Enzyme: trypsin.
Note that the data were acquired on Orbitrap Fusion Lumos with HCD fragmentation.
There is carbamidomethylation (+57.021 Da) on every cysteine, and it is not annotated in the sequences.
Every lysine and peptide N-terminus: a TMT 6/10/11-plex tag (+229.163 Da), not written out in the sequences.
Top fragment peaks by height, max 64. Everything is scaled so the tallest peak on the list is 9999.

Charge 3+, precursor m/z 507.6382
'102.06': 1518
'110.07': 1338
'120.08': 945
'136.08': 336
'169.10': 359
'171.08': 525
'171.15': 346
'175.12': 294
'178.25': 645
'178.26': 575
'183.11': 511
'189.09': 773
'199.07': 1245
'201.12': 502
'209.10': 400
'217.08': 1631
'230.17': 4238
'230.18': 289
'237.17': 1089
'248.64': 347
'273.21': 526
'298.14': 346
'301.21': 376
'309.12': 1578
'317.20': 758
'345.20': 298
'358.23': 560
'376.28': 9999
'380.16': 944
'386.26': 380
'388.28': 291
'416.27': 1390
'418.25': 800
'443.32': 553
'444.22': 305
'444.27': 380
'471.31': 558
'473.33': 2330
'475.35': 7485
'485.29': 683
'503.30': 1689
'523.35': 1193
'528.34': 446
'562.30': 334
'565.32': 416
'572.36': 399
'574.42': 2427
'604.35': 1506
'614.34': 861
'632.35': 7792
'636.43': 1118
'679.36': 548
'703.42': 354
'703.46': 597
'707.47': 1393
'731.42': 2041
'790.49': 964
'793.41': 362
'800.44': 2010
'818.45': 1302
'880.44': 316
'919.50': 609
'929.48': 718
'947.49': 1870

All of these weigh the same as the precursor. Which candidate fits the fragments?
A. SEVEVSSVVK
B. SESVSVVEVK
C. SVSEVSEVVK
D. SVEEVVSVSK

C fits best. Ion matches (b and y): 5 for A, 6 for B, 12 for C and 3 for D.

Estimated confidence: very high, 99%
Peak annotations: [(102.06, "imm E"), (189.09, "int. SE-CO"), (199.07, "int. SE-H2O"), (217.08, "int. SE"), (230.17, "cleaved tag"), (317.20, "b1"), (376.28, "y1"), (388.28, "a2"), (416.27, "b2"), (475.35, "y2"), (485.29, "b3-H2O"), (503.30, "b3"), (574.42, "y3"), (604.35, "a4"), (614.34, "b4-H2O"), (632.35, "b4"), (703.42, "a5"), (703.46, "y4"), (731.42, "b5"), (790.49, "y5"), (800.44, "b6-H2O"), (818.45, "b6"), (919.50, "a7"), (929.48, "b7-H2O"), (947.49, "b7")]